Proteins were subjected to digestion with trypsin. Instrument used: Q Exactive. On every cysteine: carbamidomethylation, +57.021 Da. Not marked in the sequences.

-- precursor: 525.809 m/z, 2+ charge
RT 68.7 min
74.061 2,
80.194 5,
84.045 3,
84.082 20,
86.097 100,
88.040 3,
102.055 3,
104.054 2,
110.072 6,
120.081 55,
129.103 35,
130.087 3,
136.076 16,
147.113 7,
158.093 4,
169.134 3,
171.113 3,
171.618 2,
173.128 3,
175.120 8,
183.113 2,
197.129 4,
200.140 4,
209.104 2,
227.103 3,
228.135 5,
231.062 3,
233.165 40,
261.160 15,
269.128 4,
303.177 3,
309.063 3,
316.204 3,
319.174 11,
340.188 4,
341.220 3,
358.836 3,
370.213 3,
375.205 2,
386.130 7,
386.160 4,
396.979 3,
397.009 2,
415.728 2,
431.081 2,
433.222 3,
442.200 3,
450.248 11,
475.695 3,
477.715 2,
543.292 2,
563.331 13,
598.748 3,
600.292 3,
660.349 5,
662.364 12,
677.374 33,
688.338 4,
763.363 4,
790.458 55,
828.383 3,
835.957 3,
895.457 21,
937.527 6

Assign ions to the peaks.
175.120	y_1 +R
303.177	y_3 +GA
450.248	y_4 +F
563.331	y_5 +L
677.374	y_6 +N
790.458	y_7 +I
937.527	y_8 +F
261.160	b_2 +LF
158.093	y_1-NH3
433.222	y_4-NH3
660.349	y_6-NH3
233.165	a_2
200.140	internal IN-CO
228.135	internal IN
341.220	internal INL
375.205	internal FIN
86.097	Imm-L/I
120.081	Imm-F

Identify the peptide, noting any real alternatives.
LFINLFGAR
Est. probability: 99%
Lower-ranked matches: none found

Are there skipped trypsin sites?
There are none.

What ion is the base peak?
Ion Imm-L/I is the peak at m/z 86.097: the immonium ion of leucine or isoleucine.

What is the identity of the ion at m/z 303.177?
m/z 303.177 is due to y_3, that is, the last 3 residues (GAR), charge 1+.